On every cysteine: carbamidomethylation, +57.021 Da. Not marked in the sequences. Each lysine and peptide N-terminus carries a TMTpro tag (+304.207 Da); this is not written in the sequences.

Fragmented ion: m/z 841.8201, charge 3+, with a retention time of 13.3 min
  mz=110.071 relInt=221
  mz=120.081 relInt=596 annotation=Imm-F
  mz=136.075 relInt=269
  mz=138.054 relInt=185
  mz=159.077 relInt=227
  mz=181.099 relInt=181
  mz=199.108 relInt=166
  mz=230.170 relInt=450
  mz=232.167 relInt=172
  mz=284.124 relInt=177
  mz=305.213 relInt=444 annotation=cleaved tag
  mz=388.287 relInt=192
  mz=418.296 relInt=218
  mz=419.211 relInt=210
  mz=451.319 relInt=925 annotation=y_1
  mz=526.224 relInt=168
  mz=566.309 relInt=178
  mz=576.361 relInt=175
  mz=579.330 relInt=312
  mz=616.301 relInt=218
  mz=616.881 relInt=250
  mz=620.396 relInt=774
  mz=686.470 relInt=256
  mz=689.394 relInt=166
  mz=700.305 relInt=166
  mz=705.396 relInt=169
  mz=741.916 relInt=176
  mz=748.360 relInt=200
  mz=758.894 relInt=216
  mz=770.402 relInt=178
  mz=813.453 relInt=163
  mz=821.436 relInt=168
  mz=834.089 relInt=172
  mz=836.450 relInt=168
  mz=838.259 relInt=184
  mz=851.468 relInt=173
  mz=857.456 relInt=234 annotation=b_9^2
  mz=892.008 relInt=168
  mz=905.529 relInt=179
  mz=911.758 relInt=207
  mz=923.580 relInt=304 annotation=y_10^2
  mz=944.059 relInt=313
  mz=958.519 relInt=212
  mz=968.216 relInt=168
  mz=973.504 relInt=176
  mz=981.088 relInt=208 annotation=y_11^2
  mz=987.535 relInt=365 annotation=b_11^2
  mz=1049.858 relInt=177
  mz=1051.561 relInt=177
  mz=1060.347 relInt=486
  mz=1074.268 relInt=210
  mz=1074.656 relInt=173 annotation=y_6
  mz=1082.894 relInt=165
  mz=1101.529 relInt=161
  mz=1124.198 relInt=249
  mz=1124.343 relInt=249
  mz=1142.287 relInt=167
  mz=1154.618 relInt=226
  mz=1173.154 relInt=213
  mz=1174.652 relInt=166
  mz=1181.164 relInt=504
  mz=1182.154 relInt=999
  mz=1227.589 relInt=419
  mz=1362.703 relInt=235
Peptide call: EEDKEPLIELFVK and a sodium ion in place of a proton (+21.982 Da), position not fixed by the fragments (90%)
Source protein: Chloride intracellular channel protein 4 (CLIC4, Q9Y696); Residues: 12-24; Precursor neutral mass: 2522.438 Da

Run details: The sample material stems from Homo sapiens. Sample conditions: run type: fraction series; material: spinal cord tissue; extract: high-pH reversed-phase peptide fraction; fraction: 87. Enzyme: trypsin. Setup: Orbitrap Astral, HCD.